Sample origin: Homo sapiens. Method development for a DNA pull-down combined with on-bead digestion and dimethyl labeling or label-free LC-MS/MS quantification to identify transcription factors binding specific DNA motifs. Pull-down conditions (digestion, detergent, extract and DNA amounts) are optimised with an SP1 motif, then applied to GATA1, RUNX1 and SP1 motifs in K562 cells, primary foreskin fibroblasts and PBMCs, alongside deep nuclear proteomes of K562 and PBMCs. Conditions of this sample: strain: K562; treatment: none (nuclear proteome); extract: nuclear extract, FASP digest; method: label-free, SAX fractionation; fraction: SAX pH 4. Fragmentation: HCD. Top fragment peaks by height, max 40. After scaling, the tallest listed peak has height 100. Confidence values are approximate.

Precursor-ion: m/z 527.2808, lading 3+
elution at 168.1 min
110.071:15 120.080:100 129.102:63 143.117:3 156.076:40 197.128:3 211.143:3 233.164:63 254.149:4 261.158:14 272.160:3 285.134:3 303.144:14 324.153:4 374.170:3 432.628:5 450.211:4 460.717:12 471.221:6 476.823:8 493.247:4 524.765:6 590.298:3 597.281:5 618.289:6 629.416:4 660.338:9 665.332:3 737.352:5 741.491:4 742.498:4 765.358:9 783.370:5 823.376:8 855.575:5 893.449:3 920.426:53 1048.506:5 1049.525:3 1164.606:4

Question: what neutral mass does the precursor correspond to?
Take the m/z, subtract 1.00728, multiply what remains by 3, and you get 1578.821 Da.

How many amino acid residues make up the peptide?
It has 13 residues.

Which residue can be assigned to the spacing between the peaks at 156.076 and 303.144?
The gap comes to 147.068. The residue that fits is phenylalanine (F), residue mass 147.068.

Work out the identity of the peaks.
[(156.076, "y1"), (303.144, "y2"), (450.211, "y3"), (597.281, "y4"), (823.376, "y6"), (920.426, "y7"), (460.717, "y7^2+"), (524.765, "y8^2+"), (660.338, "y11^2+"), (261.158, "b2"), (285.134, "y2-H2O"), (233.164, "a2"), (254.149, "LTG-H2O internal"), (272.160, "LTG internal"), (324.153, "PPE internal"), (374.170, "PEF internal"), (471.221, "PPEF internal"), (618.289, "PPEFF internal"), (765.358, "PPEFFF internal"), (110.071, "immonium H"), (120.080, "immonium F")]

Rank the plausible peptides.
{"FLTGIKPPEFFFH": 0.99}

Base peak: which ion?
Peak m/z 120.080 -> immonium F: the immonium ion of phenylalanine.

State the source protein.
DNA-directed RNA polymerase I subunit RPA1 (POLR1A, O95602), residues 955 to 967.